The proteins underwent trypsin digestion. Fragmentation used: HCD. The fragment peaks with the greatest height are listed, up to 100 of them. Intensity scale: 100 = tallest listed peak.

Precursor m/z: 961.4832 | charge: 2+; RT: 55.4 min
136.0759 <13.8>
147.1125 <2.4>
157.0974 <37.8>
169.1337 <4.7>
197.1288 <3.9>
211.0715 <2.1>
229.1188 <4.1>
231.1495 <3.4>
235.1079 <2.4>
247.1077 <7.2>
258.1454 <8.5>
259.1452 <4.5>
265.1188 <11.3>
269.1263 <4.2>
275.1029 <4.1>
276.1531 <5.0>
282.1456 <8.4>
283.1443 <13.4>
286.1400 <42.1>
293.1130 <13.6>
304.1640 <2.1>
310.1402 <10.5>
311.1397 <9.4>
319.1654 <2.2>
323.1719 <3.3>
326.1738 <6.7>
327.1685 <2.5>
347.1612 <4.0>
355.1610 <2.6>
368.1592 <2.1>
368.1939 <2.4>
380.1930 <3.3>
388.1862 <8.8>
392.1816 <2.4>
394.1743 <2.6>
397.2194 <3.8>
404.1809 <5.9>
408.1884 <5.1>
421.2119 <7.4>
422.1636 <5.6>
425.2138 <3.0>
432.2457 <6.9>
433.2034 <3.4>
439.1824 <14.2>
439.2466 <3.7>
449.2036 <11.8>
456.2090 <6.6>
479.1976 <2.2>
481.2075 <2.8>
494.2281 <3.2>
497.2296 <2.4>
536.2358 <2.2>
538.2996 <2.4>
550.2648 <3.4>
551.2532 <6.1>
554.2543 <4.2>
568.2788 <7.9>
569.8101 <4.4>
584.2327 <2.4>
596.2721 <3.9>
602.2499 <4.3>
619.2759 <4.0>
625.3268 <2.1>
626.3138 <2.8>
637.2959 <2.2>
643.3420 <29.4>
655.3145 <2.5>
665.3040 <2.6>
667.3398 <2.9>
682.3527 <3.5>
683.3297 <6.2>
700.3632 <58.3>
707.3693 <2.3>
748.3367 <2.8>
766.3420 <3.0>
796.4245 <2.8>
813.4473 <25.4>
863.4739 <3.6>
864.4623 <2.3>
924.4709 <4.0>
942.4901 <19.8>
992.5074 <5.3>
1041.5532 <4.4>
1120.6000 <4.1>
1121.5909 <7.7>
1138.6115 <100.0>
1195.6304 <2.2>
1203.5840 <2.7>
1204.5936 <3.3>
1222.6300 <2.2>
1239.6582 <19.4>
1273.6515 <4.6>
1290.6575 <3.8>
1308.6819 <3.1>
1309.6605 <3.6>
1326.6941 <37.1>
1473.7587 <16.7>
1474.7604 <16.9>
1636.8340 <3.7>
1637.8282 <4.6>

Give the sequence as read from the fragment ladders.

Precursor (2+) at m/z 961.4832: neutral mass 1920.952 Da.

y series from the C-terminal end, starting value H2O + H+ (19.018):
y1 147.1125: +128.0947 = K
y2 276.1531: +129.0406 = E
y? 432.2457: +156.0926 = tentatively R, or G + V, order unknown
y? 643.3420: +211.0963 = tentatively N + P, order unknown
y? 700.3632: +57.0212 = G
y? 813.4473: +113.0841 = L/I
y? 942.4901: +129.0428 = E
y? 1041.5532: +99.0631 = V
y? 1138.6115: +97.0583 = P
y? 1239.6582: +101.0467 = T
y? 1326.6941: +87.0359 = S
y? 1473.7587: +147.0646 = F
y? 1636.8340: +163.0753 = Y
Last y ion to MH+: 285.13 = tentatively E + R, order unknown

b-ion ladder, read starting at the N-terminus, from a single proton (1.007):
b? 157.0974: +156.0901 = tentatively R, or G + V, order unknown
b? 286.1400: +129.0426 = E
b? 449.2036: +163.0636 = Y
b? 596.2721: +147.0685 = F

These singly charged ions give only part of the sequence: (156.0901 Da)EYFSTPVELG(211.0963 Da)(156.0926 Da)EK. L is written for L/I.

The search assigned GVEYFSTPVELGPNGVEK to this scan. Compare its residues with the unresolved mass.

Gap 156.0901 -> GV (156.090)
Gap 211.0963 -> PN (211.096)
Gap 156.0926 -> GV (156.090)
The peptide's calculated mass is 1920.947 Da.

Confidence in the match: very strong, 99%
Assignments:
y11	1138.6115
y7	700.3632
b3	286.1400
b2	157.0974
y13	1326.6941
y6	643.3420
y8	813.4473
y9	942.4901
y12	1239.6582
y14 13C	1474.7604
y14	1473.7587
immonium Y	136.0759
internal-EY	293.1130
internal-YF-CO	283.1443
b4	449.2036
internal-EY-CO	265.1188
internal-YF	311.1397
a3	258.1454
a5	568.2788
y11-NH3	1121.5909
a4	421.2119
y4	432.2457
internal-PVE	326.1738
y7-NH3	683.3297
y2	276.1531
internal-PV-CO	169.1337
y15 13C	1637.8282
y10	1041.5532
y11(2+)	569.8101
internal-GPN	269.1263
internal-VE	229.1188
internal-EY-H2O	275.1029
y11-H2O	1120.6000
y9-H2O	924.4709
internal-PV	197.1288
b5	596.2721
y15	1636.8340
y13-NH3	1309.6605
y7-H2O	682.3527
b11-H2O	1204.5936
y13-H2O	1308.6819
b7-H2O	766.3420
y6-NH3	626.3138
y8-NH3	796.4245
internal-PNGV	368.1939
y1	147.1125
internal-FS	235.1079
internal-VEY	392.1816
y12-NH3	1222.6300
y6-H2O	625.3268